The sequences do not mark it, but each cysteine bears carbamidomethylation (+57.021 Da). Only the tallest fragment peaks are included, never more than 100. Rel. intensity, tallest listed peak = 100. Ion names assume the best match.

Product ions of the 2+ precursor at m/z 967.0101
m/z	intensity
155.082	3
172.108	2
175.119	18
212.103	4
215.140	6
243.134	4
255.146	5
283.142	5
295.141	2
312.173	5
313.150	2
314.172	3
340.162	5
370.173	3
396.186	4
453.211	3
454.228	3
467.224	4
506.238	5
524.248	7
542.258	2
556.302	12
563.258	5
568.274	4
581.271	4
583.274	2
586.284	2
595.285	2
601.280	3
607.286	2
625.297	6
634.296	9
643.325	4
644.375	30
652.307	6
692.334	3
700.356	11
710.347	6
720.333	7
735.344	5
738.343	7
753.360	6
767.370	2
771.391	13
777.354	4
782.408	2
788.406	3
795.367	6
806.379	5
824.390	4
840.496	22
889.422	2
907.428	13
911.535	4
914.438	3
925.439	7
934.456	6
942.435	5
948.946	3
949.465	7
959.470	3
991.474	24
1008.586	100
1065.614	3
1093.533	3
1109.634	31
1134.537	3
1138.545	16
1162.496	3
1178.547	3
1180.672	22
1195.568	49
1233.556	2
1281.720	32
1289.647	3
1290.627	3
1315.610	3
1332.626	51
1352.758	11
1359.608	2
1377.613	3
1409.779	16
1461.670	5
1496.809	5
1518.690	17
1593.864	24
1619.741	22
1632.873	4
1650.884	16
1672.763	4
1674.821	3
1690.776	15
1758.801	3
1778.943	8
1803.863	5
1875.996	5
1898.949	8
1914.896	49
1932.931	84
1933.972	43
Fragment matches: 175.12 is y1 | 644.38 is y6 | 840.50 is y8 | 911.54 is y9 | 1008.59 is y10 | 1109.63 is y11 | 1180.67 is y12 | 1281.72 is y13 | 1352.76 is y14 | 1409.78 is y15 | 1496.81 is y16 | 1593.86 is y17 | 1650.88 is y18 | 1778.94 is y20 | 1876.00 is y21 | 155.08 is b2 | 212.10 is b3 | 283.14 is b4 | 340.16 is b5 | 524.25 is b7 | 581.27 is b8 | 652.31 is b9 | 753.36 is b10 | 824.39 is b11 | 925.44 is b12 | 1093.53 is b14 | 1289.65 is b16 | 1632.87 is y18-H2O | 506.24 is b7-H2O | 563.26 is b8-H2O | 634.30 is b9-H2O | 735.34 is b10-H2O | 806.38 is b11-H2O | 907.43 is b12-H2O | 255.15 is a4 | 215.14 is int(TL) | 313.15 is int(AGPS) | 467.22 is int(PGAGPS)
Possible sequences:
- GPGAGPSGATATPAPVPSATLR: 0.99
Modified residues: none; Elemental formula: C83H137N25O28; Calculated monoisotopic mass: 1932.0065 Da; Matched intensity: 44%; Cleavages seen: 16 of 21; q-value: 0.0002; Source protein: NYN domain protein (SRIMR7_30740, A0ABY3Z8W1); Taxon: Streptomyces rimosus; Precursor neutral mass: 1932.006 Da

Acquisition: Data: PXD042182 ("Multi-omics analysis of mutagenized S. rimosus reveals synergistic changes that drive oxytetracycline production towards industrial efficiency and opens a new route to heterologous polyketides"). The sample originates from Streptomyces rimosus subsp. rimosus. Experimental condition: material: cells. The peptides result from digestion with trypsin. The data come from Q Exactive HF. The peak lists were processed by MaxQuant, which moves fragments of known charge to their 1+ m/z.